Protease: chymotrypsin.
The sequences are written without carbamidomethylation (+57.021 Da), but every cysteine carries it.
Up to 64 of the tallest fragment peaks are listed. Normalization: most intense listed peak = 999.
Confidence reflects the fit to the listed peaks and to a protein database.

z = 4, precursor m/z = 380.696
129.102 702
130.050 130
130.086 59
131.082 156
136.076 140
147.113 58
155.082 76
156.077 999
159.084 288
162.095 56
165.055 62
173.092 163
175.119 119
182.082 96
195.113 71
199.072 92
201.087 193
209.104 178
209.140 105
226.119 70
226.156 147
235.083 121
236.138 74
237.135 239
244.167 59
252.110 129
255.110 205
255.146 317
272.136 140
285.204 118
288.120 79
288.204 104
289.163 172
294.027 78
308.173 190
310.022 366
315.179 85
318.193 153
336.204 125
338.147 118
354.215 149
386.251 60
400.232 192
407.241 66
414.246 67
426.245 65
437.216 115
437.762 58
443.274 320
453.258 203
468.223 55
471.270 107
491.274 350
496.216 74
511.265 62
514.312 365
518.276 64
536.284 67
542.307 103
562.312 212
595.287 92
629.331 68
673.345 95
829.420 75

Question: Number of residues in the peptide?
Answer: It has 14 residues.

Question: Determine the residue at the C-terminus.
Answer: That is histidine (H).

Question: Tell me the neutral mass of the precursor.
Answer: Using (m/z − 1.00728) × 4, the mass is 1518.755 Da.

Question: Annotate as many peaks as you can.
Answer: 156.077 -> y1, 255.146 -> y2, 354.215 -> y3, 491.274 -> y4, 562.312 -> y5, 272.136 -> b2, 400.232 -> b3, 471.270 -> b4, 236.138 -> b4++, 542.307 -> b5, 829.420 -> b8, 237.135 -> y2-H2O, 336.204 -> y3-H2O, 673.345 -> y6-H2O, 255.110 -> b2-NH3, 453.258 -> b4-H2O, 443.274 -> a4, 514.312 -> a5, 288.120 -> internal AES, 308.173 -> internal AHV, 338.147 -> internal EAH, 407.241 -> internal AHVV, 437.216 -> internal EAHV

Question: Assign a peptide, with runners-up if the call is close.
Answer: DRKAAESAEAHVVH
Confidence: very high

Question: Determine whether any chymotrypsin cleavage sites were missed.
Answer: There are none.

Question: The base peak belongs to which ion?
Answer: That's y1 at m/z 156.077, in other words the last residue (H), charge 1+.